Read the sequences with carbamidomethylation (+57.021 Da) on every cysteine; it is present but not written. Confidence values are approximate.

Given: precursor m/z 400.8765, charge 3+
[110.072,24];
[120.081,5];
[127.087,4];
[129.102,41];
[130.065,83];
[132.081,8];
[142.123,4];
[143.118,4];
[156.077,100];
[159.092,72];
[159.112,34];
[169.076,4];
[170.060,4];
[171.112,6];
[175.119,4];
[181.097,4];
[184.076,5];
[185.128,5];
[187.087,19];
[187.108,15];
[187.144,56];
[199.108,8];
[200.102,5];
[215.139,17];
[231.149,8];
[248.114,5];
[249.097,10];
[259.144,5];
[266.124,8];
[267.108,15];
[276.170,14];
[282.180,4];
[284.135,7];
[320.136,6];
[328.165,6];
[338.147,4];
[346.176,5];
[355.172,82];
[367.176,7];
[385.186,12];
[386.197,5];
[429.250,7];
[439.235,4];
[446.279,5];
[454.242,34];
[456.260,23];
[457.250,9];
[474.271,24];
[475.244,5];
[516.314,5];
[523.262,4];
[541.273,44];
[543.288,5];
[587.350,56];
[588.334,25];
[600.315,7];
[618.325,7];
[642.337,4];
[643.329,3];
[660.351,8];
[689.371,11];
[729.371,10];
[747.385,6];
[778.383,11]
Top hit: KFPTWSVAQH
How sure: confident, 99%
Chemical formula: C57H81N15O14
Error: -0.9 ppm
Matched intensity: 59%
Taxon: Homo sapiens
Measured neutral mass: 1199.608 Da
Stretches of unproven order: K1-F2, P3-T4
Annotated peaks:
  110.072 immonium H
  120.081 immonium F
  143.118 int VA-CO
  156.077 y_1
  159.092 immonium W
  159.112 int SV-CO
  171.112 int VA
  181.097 int PT-H2O
  187.108 int SV
  199.108 int PT
  200.102 int AQ
  259.144 b_2-NH3
  266.124 y_2-H2O
  267.108 y_2-NH3
  276.170 b_2
  284.135 y_2
  328.165 int FPT-H2O
  338.147 y_3-NH3
  346.176 int FPT
  355.172 y_3
  367.176 int PTW-H2O
  385.186 int PTW
  446.279 a_4
  454.242 y_4
  456.260 b_4-H2O
  457.250 b_4-NH3
  474.271 b_4
  523.262 y_5-H2O
  541.273 y_5
  642.337 b_5-H2O
  643.329 b_5-NH3
  660.351 b_5
  729.371 b_6-H2O
  747.385 b_6

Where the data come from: The material is from Homo sapiens. Ions fragmented via HCD.